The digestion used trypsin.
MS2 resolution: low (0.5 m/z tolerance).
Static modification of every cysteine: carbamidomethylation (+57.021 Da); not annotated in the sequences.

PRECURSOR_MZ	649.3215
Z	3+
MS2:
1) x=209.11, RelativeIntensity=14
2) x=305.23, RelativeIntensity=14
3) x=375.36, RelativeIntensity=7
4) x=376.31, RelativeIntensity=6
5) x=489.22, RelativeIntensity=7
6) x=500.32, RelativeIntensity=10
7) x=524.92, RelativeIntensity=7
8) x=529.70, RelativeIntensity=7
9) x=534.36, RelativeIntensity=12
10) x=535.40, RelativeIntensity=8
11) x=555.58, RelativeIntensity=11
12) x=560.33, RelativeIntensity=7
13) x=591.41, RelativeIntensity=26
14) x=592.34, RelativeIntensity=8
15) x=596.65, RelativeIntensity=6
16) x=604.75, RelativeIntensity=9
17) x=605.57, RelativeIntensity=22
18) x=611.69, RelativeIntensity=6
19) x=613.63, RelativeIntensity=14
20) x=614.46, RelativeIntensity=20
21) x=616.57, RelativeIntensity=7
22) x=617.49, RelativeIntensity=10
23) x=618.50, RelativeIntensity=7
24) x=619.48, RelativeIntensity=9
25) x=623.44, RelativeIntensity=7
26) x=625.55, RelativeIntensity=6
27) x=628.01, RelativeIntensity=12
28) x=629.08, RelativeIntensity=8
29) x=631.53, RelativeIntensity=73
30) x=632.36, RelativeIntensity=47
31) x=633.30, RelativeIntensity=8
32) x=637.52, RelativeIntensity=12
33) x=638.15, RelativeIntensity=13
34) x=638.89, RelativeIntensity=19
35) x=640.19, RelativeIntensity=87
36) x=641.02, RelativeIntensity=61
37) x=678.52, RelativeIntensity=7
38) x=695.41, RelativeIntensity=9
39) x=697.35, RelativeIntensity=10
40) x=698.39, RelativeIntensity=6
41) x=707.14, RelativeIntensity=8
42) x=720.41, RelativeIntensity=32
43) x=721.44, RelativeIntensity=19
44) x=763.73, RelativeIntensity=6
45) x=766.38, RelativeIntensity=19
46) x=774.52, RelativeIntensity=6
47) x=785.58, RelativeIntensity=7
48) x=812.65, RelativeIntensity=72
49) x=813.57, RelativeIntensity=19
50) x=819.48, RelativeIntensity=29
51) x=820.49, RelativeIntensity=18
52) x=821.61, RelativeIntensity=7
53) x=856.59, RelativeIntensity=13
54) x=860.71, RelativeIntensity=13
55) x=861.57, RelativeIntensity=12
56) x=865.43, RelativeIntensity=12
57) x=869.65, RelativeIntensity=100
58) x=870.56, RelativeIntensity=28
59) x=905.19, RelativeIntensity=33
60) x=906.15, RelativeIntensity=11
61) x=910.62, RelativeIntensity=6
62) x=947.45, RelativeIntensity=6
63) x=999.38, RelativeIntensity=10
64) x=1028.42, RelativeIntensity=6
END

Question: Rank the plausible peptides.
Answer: HANPNYSNTKVEGYVPR (high, 99%)

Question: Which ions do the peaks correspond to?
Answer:
  591.41 y(5)
  720.41 y(6)
  819.48 y(7)
  947.45 y(8)
  524.92 y(9)²⁺
  625.55 y(11)²⁺
  812.65 y(14)²⁺
  869.65 y(15)²⁺
  905.19 y(16)²⁺
  209.11 b(2)
  697.35 b(6)
  999.38 b(9)
  500.32 b(9)²⁺
  678.52 b(12)²⁺
  305.23 b(3)-H2O
  766.38 b(7)-H2O
  534.36 y(4) or b(5)
  707.14 y(12)²⁺ or b(13)²⁺
  592.34 y(5)+i
  698.39 b(6)+i
  721.44 y(6)+i
  820.49 y(7)+i

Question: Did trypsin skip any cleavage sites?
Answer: Missed cleavage count: 1; located after K10.

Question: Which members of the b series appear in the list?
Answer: b2, b6, b9 and b12.

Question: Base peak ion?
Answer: m/z 869.65 is y(15)²⁺: the last 15 residues (NPNYSNTKVEGYVPR), charge 2+.